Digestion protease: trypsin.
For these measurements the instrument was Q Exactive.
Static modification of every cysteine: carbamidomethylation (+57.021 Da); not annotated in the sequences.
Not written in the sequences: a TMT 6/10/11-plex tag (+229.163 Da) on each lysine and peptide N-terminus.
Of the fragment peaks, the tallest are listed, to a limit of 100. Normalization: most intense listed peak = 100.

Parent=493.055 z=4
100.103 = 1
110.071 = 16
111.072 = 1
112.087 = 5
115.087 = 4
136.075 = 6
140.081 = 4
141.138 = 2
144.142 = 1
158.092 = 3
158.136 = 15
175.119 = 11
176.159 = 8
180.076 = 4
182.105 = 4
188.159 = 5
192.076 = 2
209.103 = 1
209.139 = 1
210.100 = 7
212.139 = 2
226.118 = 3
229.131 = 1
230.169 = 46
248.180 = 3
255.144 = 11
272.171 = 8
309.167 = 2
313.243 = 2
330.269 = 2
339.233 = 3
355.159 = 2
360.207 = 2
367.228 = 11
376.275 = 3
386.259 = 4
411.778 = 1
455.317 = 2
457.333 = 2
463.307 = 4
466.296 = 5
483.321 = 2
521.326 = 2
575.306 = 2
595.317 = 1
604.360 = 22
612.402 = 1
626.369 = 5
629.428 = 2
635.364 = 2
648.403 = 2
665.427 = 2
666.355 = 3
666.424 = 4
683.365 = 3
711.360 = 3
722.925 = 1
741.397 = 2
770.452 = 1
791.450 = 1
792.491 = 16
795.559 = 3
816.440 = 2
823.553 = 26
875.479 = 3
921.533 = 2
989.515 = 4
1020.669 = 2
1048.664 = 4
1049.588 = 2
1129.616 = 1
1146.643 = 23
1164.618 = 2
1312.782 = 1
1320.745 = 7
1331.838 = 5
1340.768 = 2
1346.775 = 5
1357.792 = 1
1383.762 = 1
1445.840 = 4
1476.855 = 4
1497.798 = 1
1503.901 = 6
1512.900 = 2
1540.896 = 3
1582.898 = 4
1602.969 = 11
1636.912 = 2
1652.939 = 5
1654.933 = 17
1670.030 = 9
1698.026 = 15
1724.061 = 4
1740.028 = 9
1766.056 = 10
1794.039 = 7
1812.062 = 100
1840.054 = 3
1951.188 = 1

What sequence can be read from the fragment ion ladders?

The 4+ precursor ion, m/z 493.055, has neutral mass 1968.191 Da.

Series: y; read from: C-terminus; start: water plus a proton (19.018):
y1 175.119: +156.101 = R
y2 272.171: +97.052 = P
y3 629.428: +357.257 = K(+229.16)
y4 792.491: +163.063 = Y
y5 921.533: +129.042 = E
y6 1049.588: +128.055 = Q
y7 1146.643: +97.055 = P
y8 1503.901: +357.258 = K(+229.16)
y9 1602.969: +99.068 = V
MH+ exceeds the last y ion by 366.23, corresponding to H with the terminal +229.16

Here is the b series, read from the N-terminus and starting from a proton (1.007):
b1 367.228: +366.221 = H with the terminal +229.16
b2 466.296: +99.068 = V
b3 823.553: +357.257 = K(+229.16)
b5 1048.664: +225.111 = a gap (could be P + Q, in either order)
b7 1340.768: +292.104 = a gap (could be E + Y, in either order)
b8 1698.026: +357.258 = K(+229.16)
Difference between MH+ less water and the last b ion: 253.16 = a gap (could be P + R, in either order)

The match is the peptide HVKPQEYKPR. Its calculated mass is 1968.188 Da.

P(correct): 99%
Ion assignments: y1 = 175.119 | y2 = 272.171 | y3 = 629.428 | y4 = 792.491 | y5 = 921.533 | y6 = 1049.588 | y7 = 1146.643 | y8 = 1503.901 | y9 = 1602.969 | b1 = 367.228 | b2 = 466.296 | b3 = 823.553 | b5 = 1048.664 | b7 = 1340.768 | b8 = 1698.026 | y1-NH3 = 158.092 | y2-NH3 = 255.144 | y3-NH3 = 612.402 | y7-NH3 = 1129.616 | a1 = 339.233 | a3 = 795.559 | a5 = 1020.669 | a7 = 1312.782 | a8 = 1670.030 | int(PQE) = 355.159 | int(PQEYK) = 875.479 | immonium H = 110.071 | immonium R-NH3 = 112.087 | immonium Y = 136.075 | intact tag = 230.169